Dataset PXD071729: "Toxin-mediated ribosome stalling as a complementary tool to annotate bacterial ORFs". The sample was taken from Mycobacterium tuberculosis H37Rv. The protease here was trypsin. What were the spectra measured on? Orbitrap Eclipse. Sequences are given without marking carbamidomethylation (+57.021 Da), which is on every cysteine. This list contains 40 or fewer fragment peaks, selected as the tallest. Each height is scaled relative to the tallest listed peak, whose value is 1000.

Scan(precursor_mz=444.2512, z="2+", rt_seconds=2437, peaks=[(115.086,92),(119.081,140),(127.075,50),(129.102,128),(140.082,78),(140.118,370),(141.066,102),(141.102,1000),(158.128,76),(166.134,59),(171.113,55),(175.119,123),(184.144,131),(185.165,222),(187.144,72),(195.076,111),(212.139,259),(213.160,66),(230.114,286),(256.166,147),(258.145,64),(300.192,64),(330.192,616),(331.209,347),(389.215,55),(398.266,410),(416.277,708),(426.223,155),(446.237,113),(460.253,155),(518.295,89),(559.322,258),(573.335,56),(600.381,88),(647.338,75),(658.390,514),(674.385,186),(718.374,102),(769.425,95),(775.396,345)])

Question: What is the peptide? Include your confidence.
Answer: TQVIDGVR (99%)

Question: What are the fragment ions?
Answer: {"175.12": "y1", "331.21": "y3", "446.24": "y4", "559.32": "y5", "658.39": "y6", "230.11": "b2", "769.43": "y7-NH3"}
Likely co-fragmented peptide: VLTIANQK [z=2] - b2 213.16, y3 389.22, y4 460.25, y5 573.34, y6 674.39